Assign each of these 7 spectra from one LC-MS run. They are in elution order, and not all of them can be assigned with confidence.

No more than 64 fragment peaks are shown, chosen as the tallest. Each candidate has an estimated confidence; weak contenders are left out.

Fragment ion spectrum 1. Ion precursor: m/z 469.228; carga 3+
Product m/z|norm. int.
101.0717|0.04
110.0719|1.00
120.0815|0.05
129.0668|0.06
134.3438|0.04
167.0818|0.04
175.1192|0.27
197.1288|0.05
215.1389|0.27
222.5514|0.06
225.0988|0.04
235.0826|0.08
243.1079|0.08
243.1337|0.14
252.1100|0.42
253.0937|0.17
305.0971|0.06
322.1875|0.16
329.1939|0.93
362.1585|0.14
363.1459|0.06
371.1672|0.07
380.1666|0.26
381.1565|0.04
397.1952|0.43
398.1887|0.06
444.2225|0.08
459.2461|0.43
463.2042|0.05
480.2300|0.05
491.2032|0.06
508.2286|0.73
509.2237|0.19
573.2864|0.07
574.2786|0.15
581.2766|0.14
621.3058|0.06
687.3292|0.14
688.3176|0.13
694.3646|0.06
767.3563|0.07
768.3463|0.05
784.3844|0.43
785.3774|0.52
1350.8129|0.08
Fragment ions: [(175.12, "y_1"), (322.19, "y_2"), (459.25, "y_3"), (574.28, "y_4"), (688.32, "y_5"), (785.38, "y_6"), (252.11, "b_2"), (380.17, "b_3"), (508.23, "b_4"), (621.31, "b_5"), (768.35, "y_6-NH3"), (235.08, "b_2-NH3"), (362.16, "b_3-H2O"), (363.15, "b_3-NH3"), (491.20, "b_4-NH3"), (480.23, "a_4"), (225.10, "int N[Deamidated]H-CO"), (243.11, "int NQ"), (253.09, "int N[Deamidated]H"), (371.17, "int NQQ"), (101.07, "imm Q"), (110.07, "imm H"), (120.08, "imm F")]
Potential peptides:
1) HNQQIPNN[Deamidated]HFR [80%]
2) HNQQIPN[Deamidated]NHFR [15%]
Too few site-determining ions to place the modification firmly.
From protein: 60S ribosomal protein L13 (SMACR_12601, A0A8S8ZXY5)

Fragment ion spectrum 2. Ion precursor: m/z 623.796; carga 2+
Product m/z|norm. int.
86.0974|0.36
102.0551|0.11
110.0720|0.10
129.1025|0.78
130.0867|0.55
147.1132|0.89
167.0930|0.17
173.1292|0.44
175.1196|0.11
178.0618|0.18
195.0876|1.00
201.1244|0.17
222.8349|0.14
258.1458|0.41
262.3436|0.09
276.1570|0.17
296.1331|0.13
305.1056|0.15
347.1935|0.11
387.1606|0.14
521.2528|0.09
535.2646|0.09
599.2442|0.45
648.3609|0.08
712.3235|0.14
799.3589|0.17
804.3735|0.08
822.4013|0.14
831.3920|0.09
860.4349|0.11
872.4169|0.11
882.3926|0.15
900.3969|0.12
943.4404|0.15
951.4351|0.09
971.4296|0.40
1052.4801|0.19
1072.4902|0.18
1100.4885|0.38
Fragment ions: [(147.11, "y_1"), (276.16, "y_2"), (347.19, "y_3"), (535.26, "y_5"), (648.36, "y_6"), (860.43, "y_8"), (387.16, "b_3"), (599.24, "b_5"), (712.32, "b_6"), (799.36, "b_7"), (900.40, "b_8"), (971.43, "b_9"), (1100.49, "b_10"), (129.10, "y_1-H2O"), (130.09, "y_1-NH3"), (258.15, "y_2-H2O"), (882.39, "b_8-H2O"), (872.42, "a_8"), (1072.49, "a_10"), (173.13, "int LS-CO"), (201.12, "int LS"), (86.10, "imm L/I"), (102.06, "imm E")]
Potential peptides:
1) [Formyl]-SDRPDLSTAEK [65%]
2) S[Formyl]DRPDLSTAEK [20%]
Too few site-determining ions to place the modification firmly.
From protein: Probable electron transfer flavoprotein subunit alpha (SMACR_01843, A0A8S9A3W1)

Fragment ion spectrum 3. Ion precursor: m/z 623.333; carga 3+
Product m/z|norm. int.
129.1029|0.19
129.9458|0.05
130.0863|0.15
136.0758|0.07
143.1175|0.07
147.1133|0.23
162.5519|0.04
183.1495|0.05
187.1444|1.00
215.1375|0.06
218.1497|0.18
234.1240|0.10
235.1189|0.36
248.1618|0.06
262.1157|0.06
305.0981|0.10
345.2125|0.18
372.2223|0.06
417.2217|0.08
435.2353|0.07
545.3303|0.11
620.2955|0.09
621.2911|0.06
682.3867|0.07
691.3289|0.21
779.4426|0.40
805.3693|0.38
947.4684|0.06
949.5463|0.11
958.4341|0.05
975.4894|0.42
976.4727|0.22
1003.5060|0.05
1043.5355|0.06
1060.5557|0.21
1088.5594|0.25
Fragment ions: [(147.11, "y_1"), (248.16, "y_2"), (345.21, "y_3"), (545.33, "y_5"), (682.39, "y_6"), (779.44, "y_7"), (949.55, "y_9"), (620.30, "b_5"), (691.33, "b_6"), (805.37, "b_7"), (975.49, "b_9"), (1088.56, "b_10"), (129.10, "y_1-H2O"), (130.09, "y_1-NH3"), (235.12, "int PH"), (435.24, "int LPHS"), (136.08, "imm Y")]
Potential peptides:
1) RGYWGANLGLPHSLPTK as its M+1 isotope [90%]
Cleavages seen: 11 of 16; From protein: Small ribosomal subunit protein uS5 (SMACR_07419, A0A8S8ZMB3)

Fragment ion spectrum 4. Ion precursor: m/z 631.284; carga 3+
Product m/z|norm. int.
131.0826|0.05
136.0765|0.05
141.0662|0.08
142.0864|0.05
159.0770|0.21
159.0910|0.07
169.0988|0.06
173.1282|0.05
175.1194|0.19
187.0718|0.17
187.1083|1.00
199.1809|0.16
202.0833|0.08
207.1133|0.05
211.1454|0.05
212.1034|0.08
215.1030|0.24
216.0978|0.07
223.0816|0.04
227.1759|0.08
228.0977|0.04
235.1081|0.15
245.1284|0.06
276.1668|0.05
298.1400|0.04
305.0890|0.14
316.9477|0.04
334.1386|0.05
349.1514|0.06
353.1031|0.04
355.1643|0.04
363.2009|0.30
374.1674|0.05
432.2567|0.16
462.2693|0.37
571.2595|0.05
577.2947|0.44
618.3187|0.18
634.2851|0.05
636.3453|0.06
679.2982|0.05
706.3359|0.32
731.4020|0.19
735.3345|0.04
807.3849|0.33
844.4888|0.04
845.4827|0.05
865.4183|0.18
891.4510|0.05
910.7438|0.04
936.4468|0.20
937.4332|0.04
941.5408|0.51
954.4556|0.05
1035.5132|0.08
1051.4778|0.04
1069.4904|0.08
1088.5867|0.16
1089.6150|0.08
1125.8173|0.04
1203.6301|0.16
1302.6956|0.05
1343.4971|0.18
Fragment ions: [(175.12, "y_1"), (276.17, "y_2"), (363.20, "y_3"), (462.27, "y_4"), (577.29, "y_5"), (706.34, "y_6"), (807.38, "y_7"), (954.46, "y_8"), (1069.49, "y_9"), (187.07, "b_2"), (334.14, "b_3"), (634.29, "b_6"), (735.33, "b_7"), (936.45, "y_8-H2O"), (937.43, "y_8-NH3"), (1051.48, "y_9-H2O"), (159.08, "a_2"), (349.15, "int FSN")]
Potential peptides:
1) GEFSNVTSDFTEDVSTR as its M+1 isotope [99%]
Cleavages seen: 13 of 16; From protein: Proteasome subunit beta (SMACR_02780, A0A8S8ZVE2)

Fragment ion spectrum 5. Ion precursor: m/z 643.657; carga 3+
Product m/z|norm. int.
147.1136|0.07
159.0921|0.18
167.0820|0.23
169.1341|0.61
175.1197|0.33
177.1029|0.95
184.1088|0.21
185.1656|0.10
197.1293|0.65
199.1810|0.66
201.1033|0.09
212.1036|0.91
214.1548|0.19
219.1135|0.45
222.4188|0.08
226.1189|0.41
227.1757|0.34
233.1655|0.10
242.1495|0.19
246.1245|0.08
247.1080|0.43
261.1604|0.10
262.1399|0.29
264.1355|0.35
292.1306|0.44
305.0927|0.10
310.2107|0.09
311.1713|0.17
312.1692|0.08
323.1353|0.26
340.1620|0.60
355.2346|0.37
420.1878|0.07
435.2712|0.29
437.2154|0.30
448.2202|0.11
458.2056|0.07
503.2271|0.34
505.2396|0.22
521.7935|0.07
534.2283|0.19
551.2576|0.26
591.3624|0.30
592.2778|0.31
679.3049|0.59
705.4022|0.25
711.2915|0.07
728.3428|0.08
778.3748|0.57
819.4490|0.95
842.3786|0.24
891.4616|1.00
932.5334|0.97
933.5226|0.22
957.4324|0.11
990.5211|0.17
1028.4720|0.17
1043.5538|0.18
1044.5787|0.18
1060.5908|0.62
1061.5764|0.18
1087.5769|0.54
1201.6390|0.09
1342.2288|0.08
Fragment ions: [(147.11, "y_1"), (262.14, "y_2"), (448.22, "y_3"), (505.24, "y_4"), (592.28, "y_5"), (679.30, "y_6"), (340.16, "y_6 2+"), (778.37, "y_7"), (891.46, "y_8"), (990.52, "y_9"), (1087.58, "y_10"), (1201.64, "y_11"), (292.13, "b_2"), (503.23, "b_4"), (728.34, "b_6"), (842.38, "b_7"), (177.10, "a_1"), (264.14, "a_2"), (311.17, "int NPV"), (437.22, "int PNPQ"), (551.26, "int PNPQN"), (159.09, "imm W")]
Potential peptides:
1) [Carbamidomethyl]-FSPNPQNPVIVSSGWDK [70%]

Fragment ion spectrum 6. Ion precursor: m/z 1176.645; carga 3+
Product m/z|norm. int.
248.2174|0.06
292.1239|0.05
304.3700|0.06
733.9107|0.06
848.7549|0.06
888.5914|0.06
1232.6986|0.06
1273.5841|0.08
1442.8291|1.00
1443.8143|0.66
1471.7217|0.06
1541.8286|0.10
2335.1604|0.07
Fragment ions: [(1232.70, "y_12"), (1442.83, "y_14"), (1273.58, "b_12"), (1471.72, "b_14")]
Potential peptides:
1) LSPTVNADTSTWPTLLSSLVPLPTTVISSLGTTR as its M+2 isotope [55%]

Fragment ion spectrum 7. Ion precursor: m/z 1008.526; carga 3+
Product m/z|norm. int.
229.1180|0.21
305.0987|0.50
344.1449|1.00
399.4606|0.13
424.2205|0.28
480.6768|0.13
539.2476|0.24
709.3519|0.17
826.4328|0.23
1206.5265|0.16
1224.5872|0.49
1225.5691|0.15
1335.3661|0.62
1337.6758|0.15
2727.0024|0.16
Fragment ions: [(424.22, "y_4"), (539.25, "y_5"), (709.35, "y_7"), (1224.59, "y_12"), (1337.68, "y_13"), (229.12, "b_2"), (344.14, "b_3"), (826.43, "b_8")]
Potential peptides:
1) DIDIAQAVLGLVSNQFIN[Deamidated]GETLAVDGGYK as its M+2 isotope [90%]
Cleavages seen: 8 of 28; From protein: Uncharacterized protein (SMACR_06851, A0A8S8ZPC3)

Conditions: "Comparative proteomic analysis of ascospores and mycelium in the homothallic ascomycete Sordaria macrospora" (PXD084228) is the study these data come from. Sampled organism(s): Sordaria macrospora. Recorded for this sample: genotype: wild type; medium: SWG medium. The digest was prepared with trypsin. Instrument: Q Exactive HF, HCD.